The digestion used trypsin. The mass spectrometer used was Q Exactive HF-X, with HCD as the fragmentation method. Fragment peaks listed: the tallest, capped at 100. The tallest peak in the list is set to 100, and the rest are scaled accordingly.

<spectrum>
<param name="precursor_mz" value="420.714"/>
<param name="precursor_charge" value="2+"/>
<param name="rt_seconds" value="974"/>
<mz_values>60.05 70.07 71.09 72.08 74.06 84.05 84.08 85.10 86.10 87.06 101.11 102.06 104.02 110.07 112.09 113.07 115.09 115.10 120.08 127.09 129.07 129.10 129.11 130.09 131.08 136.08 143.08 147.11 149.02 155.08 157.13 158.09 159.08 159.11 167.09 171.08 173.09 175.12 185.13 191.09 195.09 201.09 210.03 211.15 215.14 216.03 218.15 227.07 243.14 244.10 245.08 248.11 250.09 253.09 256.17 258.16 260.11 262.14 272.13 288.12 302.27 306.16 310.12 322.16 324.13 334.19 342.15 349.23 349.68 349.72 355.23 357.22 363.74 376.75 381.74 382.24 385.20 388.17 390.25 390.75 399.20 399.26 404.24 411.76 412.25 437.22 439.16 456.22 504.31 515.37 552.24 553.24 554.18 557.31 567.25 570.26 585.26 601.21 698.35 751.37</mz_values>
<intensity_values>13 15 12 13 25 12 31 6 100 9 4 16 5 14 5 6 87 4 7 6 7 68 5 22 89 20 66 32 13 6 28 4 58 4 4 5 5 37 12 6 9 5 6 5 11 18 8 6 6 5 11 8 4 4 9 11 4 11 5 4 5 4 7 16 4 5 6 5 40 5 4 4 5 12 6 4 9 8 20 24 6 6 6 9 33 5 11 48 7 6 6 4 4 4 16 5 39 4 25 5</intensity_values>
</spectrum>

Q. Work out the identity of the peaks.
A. 147.11 y(1) +K, 262.14 y(2) +D, 399.20 y(3) +H, 456.22 y(4) +G, 585.26 y(5) +E, 698.35 y(6) +L, 349.68 y(6)^2, 385.20 y(7)^2 +A, 143.08 b(2) +AA, 256.17 b(3) +L, 129.10 y(1)-H2O, 130.09 y(1)-NH3, 567.25 y(5)-H2O, 751.37 y(7)-H2O, 115.09 a(2), 310.12 int. GHD, 324.13 int. EGH, 437.22 int. LEGH, 439.16 int. EGHD, 84.05 imm E-H2O, 84.08 imm K-NH3, 86.10 imm L/I, 101.11 imm K, 102.06 imm E, 110.07 imm H

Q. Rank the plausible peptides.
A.
#1 AALEGHDK [confident, 99%]

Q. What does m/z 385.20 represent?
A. The ion y(7)^2 gives the peak at m/z 385.20; it corresponds to the last 7 residues (ALEGHDK), charge 2+.